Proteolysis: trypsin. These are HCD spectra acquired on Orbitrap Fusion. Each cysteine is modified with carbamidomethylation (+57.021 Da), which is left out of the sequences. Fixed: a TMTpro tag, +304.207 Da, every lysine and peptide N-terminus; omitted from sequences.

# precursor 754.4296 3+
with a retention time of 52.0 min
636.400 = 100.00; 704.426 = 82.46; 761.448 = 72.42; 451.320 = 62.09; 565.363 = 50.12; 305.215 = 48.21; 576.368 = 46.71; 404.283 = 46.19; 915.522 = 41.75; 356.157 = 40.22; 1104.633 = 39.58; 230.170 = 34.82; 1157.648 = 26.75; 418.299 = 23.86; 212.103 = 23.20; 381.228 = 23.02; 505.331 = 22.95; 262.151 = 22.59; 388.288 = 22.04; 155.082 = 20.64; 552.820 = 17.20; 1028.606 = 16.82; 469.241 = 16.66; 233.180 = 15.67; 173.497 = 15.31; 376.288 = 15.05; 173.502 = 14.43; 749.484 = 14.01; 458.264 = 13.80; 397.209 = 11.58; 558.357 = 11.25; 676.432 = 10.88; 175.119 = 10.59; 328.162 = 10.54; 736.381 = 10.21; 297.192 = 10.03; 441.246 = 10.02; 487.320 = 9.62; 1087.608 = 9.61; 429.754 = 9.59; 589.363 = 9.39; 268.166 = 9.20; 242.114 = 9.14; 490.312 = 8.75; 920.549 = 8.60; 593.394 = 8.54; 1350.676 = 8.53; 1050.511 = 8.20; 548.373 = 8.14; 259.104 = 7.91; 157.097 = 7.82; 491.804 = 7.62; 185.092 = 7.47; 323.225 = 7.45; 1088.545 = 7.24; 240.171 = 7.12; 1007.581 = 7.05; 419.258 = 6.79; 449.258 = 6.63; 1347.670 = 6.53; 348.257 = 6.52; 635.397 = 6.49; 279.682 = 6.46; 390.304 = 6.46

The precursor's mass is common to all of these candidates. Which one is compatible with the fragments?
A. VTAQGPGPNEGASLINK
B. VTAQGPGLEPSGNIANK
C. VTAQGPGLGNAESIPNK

B: VTAQGPGLEPSGNIANK. The b and y ion matches total 8 for A, 16 for B and 9 for C.

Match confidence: very strong
Annotation:
* 155.082 = GP internal
* 157.097 = PS-CO internal
* 185.092 = PS internal
* 212.103 = GPG internal
* 242.114 = PSG internal
* 259.104 = SGN internal
* 268.166 = PGL internal
* 305.215 = cleaved tag
* 356.157 = PSGN internal
* 376.288 = a1
* 397.209 = PGLE internal
* 404.283 = b1
* 451.320 = y1
* 469.241 = PSGNI internal
* 487.320 = b2-H2O
* 505.331 = b2
* 548.373 = a3
* 552.820 = y8^2
* 558.357 = b3-H2O
* 565.363 = y2
* 576.368 = b3
* 636.400 = y3
* 676.432 = a4
* 704.426 = b4
* 749.484 = y4
* 761.448 = b5
* 915.522 = b7
* 920.549 = y6
* 1007.581 = y7
* 1028.606 = b8
* 1087.608 = y8-NH3
* 1104.633 = y8
* 1157.648 = b9